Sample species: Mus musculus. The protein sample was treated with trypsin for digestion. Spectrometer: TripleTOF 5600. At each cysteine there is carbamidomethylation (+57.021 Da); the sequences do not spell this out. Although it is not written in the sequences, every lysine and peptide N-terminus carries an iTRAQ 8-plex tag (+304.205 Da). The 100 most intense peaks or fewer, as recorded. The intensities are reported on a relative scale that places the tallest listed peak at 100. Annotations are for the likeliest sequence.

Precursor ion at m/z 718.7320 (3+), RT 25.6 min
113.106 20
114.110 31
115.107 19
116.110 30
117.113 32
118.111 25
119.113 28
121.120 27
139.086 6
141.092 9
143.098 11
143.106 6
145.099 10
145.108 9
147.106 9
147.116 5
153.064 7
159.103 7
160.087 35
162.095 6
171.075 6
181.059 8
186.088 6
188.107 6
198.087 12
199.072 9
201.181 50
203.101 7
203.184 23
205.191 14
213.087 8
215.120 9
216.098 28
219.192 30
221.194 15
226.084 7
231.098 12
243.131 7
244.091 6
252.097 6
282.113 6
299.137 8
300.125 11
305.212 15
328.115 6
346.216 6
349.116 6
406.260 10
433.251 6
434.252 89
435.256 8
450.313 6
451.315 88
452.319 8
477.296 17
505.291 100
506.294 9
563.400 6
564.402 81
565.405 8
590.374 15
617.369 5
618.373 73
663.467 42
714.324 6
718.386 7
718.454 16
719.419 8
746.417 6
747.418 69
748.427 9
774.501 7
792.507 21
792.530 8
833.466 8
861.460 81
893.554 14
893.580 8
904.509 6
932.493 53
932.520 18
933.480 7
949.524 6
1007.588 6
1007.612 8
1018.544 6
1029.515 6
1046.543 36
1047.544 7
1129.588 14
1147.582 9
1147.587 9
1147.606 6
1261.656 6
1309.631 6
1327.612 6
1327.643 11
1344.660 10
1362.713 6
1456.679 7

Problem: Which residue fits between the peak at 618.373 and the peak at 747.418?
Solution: The spacing of 129.045 matches glutamate (E), whose residue mass is 129.043.

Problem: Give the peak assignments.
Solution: y1 +K at 451.315 | y2 +L at 564.402 | y3 +V at 663.467 | y4 +E at 792.507 | y5 +T at 893.554 | y6 +N at 1007.612 | b1 +E at 434.252 | b2 +A at 505.291 | b3 +L at 618.373 | b4 +E at 747.418 | b5 +N at 861.460 | b6 +A at 932.493 | b7 +N at 1046.543 | b8 +T at 1147.587 | b9 +N at 1261.656 | y4-H2O at 774.501 | b7-NH3 at 1029.515 | b8-H2O at 1129.588 | b10-H2O at 1344.660 | a1 at 406.260 | a2 at 477.296 | a3 at 590.374 | a4 at 719.419 | a5 at 833.466 | a7 at 1018.544 | NA internal at 186.088 | NT-H2O internal at 198.087 | TE-CO internal at 203.101 | TE-H2O internal at 213.087 | NT internal at 216.098 | EN-H2O internal at 226.084 | TE internal at 231.098 | LE internal at 243.131 | EN internal at 244.091 | tag ion at 305.212 | reporter at 113.106 | reporter at 114.110 | reporter at 115.107 | reporter at 116.110 | reporter at 117.113 | reporter at 118.111 | reporter at 119.113 | reporter at 121.120 | b1 M+1 at 435.256 | y1 M+1 at 452.319 | b2 M+1 at 506.294 | y2 M+1 at 565.405 | b4 M+1 at 748.427 | b7 M+1 at 1047.544

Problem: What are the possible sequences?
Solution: {"EALENANTNTEVLK": "99%"}

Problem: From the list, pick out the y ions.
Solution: y1, y2, y3, y4, y5 and y6.

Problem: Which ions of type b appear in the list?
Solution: b1, b2, b3, b4, b5, b6, b7, b8 and b9.

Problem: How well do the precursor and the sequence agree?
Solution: The error is -2.2 ppm, given a calculated m/z of 718.7336.

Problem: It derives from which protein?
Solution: Charged multivesicular body protein 4b (Chmp4b, Q9D8B3), residues 94 to 107.